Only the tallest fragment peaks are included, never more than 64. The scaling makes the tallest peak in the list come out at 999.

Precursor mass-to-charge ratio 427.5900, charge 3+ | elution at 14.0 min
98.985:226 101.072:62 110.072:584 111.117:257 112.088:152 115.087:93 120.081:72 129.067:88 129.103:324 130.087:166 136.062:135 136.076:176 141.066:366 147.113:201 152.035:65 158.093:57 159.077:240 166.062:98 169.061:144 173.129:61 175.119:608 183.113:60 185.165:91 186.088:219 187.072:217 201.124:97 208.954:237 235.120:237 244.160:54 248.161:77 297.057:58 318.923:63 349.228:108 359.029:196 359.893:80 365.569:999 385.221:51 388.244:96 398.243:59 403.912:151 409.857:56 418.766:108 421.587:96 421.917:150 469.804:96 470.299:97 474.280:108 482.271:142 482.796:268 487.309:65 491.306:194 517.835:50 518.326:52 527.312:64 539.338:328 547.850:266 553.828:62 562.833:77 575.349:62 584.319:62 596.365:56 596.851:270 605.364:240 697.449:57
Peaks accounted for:
immonium Q 101.072
immonium R-NH3 112.088
y1-NH3 158.093
a2 159.077
b2-H2O 169.061
y1 175.119
b2 187.072
y4 2+ 244.160
y6 2+ 349.228
y9 3+ 365.569
y3 388.244
y10 3+ 403.912
y7-NH3 2+ 418.766
p-H2O 3+ 421.587
p-NH3 3+ 421.917
y8-NH3 2+ 482.796
y4 487.309
y8 2+ 491.306
y9-NH3 2+ 539.338
y9 2+ 547.850
b10 2+ 553.828
b5 584.319
y10-H2O 2+ 596.365
y10-NH3 2+ 596.851
y10 2+ 605.364
y6 697.449
Potential peptides: {"ADLQRPLVGRR": "99%"}
Monoisotopic mass: 1279.7473 Da
Share of listed intensity explained: 49%
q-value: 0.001
Protein: Hypoxanthine-guanine phosphoribosyltransferase (CCNA_02297, A0A0H3CA25)
Residues whose order the peaks leave open: Q4-R5, P6-L7, G9-R10

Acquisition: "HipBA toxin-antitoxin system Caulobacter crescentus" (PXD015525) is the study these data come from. The specimen is from Caulobacter vibrioides NA1000. Recorded for this sample: strain: NA1000; material: cells; genotype: wild type; time: exponential phase; medium: PYE; extract: SCX fraction, IMAC phosphopeptide enrichment. The peptides result from digestion with trypsin. The fragmentation method was HCD, and the measurements were made on Q Exactive.